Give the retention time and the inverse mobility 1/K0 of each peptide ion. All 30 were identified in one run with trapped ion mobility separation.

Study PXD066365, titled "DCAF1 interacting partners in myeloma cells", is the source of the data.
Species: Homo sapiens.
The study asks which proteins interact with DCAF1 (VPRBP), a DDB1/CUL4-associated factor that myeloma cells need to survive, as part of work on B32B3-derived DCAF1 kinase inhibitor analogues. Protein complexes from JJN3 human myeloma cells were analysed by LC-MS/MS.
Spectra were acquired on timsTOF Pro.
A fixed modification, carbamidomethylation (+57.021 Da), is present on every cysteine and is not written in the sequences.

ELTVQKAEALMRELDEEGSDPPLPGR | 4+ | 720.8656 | 99.1 min | 0.942
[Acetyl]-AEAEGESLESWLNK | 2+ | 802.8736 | 100.0 min | 1.087
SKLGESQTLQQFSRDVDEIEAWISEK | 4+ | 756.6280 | 110.7 min | 0.867
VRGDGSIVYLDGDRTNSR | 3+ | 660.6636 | 46.7 min | 0.915
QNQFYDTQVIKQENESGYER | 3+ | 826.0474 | 62.9 min | 0.916
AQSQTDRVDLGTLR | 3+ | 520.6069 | 50.3 min | 0.777
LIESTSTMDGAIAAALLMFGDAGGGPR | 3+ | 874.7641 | 117.6 min | 1.127
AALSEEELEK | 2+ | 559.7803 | 46.4 min | 0.864
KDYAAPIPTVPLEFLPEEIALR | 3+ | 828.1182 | 110.1 min | 0.937
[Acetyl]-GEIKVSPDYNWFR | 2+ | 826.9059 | 94.1 min | 1.059
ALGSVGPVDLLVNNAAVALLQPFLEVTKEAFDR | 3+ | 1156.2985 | 119.1 min | 1.167
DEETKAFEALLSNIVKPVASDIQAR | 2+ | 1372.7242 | 119.0 min | 1.452
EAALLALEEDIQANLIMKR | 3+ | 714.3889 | 110.2 min | 0.951
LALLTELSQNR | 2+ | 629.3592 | 83.1 min | 0.921
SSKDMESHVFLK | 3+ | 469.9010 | 41.7 min | 0.773
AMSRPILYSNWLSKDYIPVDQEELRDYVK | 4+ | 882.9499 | 97.8 min | 1.065
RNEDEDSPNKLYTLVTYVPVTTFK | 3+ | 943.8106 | 97.3 min | 1.026
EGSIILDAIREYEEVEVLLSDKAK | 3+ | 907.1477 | 114.9 min | 1.111
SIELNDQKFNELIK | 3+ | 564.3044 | 78.4 min | 0.796
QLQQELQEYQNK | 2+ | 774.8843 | 54.1 min | 1.005
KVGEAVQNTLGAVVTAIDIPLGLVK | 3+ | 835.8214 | 114.2 min | 1.078
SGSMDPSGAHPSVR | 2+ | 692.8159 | 34.1 min | 0.932
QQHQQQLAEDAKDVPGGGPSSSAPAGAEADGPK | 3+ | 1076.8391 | 112.7 min | 1.106
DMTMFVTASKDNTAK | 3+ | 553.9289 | 61.2 min | 0.844
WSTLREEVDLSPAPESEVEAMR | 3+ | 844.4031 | 87.8 min | 0.906
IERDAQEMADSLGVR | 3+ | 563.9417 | 63.5 min | 0.795
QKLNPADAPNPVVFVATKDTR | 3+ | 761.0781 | 70.5 min | 0.918
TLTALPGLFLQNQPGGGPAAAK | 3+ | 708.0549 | 97.4 min | 0.903
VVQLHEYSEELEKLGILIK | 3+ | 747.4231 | 98.4 min | 0.976
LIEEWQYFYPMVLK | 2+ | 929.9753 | 109.3 min | 1.132